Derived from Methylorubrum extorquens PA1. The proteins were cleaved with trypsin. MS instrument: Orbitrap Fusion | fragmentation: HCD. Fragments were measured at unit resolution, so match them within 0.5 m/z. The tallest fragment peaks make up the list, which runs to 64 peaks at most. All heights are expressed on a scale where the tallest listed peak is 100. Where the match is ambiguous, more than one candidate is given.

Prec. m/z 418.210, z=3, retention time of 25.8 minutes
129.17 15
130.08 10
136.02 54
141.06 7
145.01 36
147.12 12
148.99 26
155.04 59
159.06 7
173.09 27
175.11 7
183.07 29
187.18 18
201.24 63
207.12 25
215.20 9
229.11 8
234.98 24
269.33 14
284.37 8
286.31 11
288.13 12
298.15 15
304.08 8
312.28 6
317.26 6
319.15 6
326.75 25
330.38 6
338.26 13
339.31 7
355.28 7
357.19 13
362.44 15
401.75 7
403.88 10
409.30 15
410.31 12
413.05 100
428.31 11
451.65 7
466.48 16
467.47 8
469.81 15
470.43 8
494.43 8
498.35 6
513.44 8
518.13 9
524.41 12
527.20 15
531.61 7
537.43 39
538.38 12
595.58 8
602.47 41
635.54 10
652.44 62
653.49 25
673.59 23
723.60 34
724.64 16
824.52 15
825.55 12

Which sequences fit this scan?
* EADLTADAYRK (0.99)

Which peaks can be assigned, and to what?
129.17 -> y(1)-H2O, 136.02 -> immonium Y, 147.12 -> y(1), 201.24 -> b(2), 269.33 -> y(4)++, 286.31 -> y(2)-NH3, 326.75 -> y(5)++, 362.44 -> y(6)++, 413.05 -> y(7)++, 466.48 -> y(3), 527.20 -> y(9)++, 537.43 -> y(4), 538.38 -> y(4) isotope, 652.44 -> y(5), 653.49 -> y(5) isotope, 723.60 -> y(6), 724.64 -> y(6) isotope, 824.52 -> y(7)

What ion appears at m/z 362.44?
m/z: 362.44 | Ion: y(6)++ | Description: the last 6 residues (ADAYRK), charge 2+

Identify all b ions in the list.
b2.

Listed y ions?
y1, y3, y4, y5, y6, y7 and y9.